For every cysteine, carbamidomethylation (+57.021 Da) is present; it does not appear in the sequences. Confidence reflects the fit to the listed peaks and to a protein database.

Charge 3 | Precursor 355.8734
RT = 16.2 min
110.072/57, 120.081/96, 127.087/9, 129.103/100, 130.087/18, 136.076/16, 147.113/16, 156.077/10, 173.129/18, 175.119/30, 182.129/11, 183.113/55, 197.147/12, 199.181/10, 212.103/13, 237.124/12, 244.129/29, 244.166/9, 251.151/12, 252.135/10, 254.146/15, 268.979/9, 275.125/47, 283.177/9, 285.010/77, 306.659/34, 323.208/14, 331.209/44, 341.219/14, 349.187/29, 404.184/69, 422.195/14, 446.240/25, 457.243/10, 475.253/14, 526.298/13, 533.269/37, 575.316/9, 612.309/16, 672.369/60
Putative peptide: QVLLHQ(deam)QAK
Posterior probability: 0.50
Close rivals: QVLLHQQ(deam)AK (0.25); something else (0.25)
The doubt is over which residue is modified.
Interpreted peaks, assuming the first: 110.072 imm. H, 129.103 y1-H2O, 130.087 y1-NH3, 147.113 y1, 306.659 y5^2+, 323.208 b3-H2O, 341.219 b3, 457.243 y4-H2O, 475.253 y4, 612.309 y5

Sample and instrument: The analysed material came from Homo sapiens. Conditions of this sample: material: sputum. The digestion used trypsin. These spectra were measured on Q Exactive HF.